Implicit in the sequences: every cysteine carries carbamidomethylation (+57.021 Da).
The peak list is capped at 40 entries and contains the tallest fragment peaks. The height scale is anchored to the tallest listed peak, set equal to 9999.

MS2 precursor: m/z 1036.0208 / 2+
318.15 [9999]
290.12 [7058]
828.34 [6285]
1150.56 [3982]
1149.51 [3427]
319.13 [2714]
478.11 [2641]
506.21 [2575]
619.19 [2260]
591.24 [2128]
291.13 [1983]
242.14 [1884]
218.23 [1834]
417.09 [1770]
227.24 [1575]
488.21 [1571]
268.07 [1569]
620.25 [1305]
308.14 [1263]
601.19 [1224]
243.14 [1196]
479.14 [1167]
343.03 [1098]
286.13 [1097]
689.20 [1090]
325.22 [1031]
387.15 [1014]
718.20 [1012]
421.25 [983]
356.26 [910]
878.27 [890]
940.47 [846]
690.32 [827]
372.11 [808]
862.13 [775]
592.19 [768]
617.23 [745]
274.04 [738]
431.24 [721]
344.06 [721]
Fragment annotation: 274.04 -> y2, 387.15 -> y3, 689.20 -> y6, 1149.51 -> y10, 828.34 -> y15^2+, 318.15 -> b2, 417.09 -> b3, 290.12 -> a2
Possible identities: {"WMVPTSGYLPSYTSNLVR": 0.90}
Formula: C95H143N23O27S | Explained intensity: 40% | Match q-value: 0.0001 | Protein: Putative major teichoic acid biosynthesis protein C (tagC, P27622) | Protein's organism: Bacillus subtilis

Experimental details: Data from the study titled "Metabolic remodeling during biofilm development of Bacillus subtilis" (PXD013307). Sample species: Bacillus subtilis subsp. subtilis NCIB 3610 = ATCC 6051 = DSM 10. Time-resolved study of metabolic remodeling during pellicle biofilm development in Bacillus subtilis, combining metabolomics, transcriptomics and proteomics. Biofilm cells were sampled at time points from 8 to 32 hours of growth; these runs are proteomic analyses of late biofilm time points. Cell pellets lysed in 6 M guanidine HCl with heating, methanol precipitation, reduction/alkylation (TCEP/CAA) in urea, overnight trypsin digestion, Strata-X desalting; peptides analysed by nanoLC-MS/MS on Orbitrap instruments. Digested with trypsin. Fragmentation = HCD. Fragment m/z values are accurate only to about 0.5.